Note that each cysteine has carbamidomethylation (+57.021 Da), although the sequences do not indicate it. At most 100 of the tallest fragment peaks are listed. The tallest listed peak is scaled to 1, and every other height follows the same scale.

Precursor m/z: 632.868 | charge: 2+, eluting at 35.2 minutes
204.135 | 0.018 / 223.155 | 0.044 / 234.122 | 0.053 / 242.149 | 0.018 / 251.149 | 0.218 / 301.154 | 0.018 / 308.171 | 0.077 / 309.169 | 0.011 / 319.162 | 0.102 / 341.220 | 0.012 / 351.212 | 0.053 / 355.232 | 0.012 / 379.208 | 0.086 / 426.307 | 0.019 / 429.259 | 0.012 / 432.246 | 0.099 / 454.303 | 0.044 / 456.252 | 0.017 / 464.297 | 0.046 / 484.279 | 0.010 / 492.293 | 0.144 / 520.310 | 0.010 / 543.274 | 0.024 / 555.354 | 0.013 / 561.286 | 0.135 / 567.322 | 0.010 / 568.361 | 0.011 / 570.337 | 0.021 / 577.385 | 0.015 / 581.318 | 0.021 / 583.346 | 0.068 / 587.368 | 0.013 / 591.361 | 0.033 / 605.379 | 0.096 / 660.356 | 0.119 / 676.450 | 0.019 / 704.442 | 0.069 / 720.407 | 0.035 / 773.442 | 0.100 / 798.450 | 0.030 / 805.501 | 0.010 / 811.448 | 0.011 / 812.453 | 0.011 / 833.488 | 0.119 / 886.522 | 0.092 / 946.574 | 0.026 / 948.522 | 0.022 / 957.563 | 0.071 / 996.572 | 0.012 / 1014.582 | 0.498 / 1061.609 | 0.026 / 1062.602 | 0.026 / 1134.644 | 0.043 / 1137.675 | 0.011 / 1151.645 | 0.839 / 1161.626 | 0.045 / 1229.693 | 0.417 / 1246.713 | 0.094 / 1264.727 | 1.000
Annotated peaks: 204.135 (y2 +GK), 319.162 (y3 +D), 432.246 (y4 +L), 561.286 (y5 +E), 660.356 (y6 +V), 773.442 (y7 +L), 886.522 (y8 +L), 957.563 (y9 +A), 1014.582 (y10 +G), 1151.645 (y11 +H), 251.149 (b2 +LH), 308.171 (b3 +G), 379.208 (b4 +A), 492.293 (b5 +L), 605.379 (b6 +L), 704.442 (b7 +V), 833.488 (b8 +E), 946.574 (b9 +L), 1061.609 (b10 +D), 301.154 (y3-18), 543.274 (y5-18), 996.572 (y10-18), 567.322 (y11-18^2+), 587.368 (b6-18), 223.155 (a2), 351.212 (a4), 464.297 (a5), 577.385 (a6), 676.450 (a7), 1264.727 (precursor), 242.149 (internal GAL), 355.232 (internal GALL)
Best hit: LHGALLVELDGK
Conf.: 99%
Elemental formula: C57H97N15O17
Monoisotopic mass: 1263.7187 Da
Explained intensity: 79%
Cleavages seen: 10 of 11
Taxon: Caulobacter vibrioides
Precursor neutral mass: 1263.721 Da
Order not fixed by the main ion series: G11-K12

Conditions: The biological material was derived from Caulobacter vibrioides NA1000. Conditions of this sample: strain: NA1000; material: whole cells. Enzyme: trypsin. The mass spectrometer was timsTOF Pro.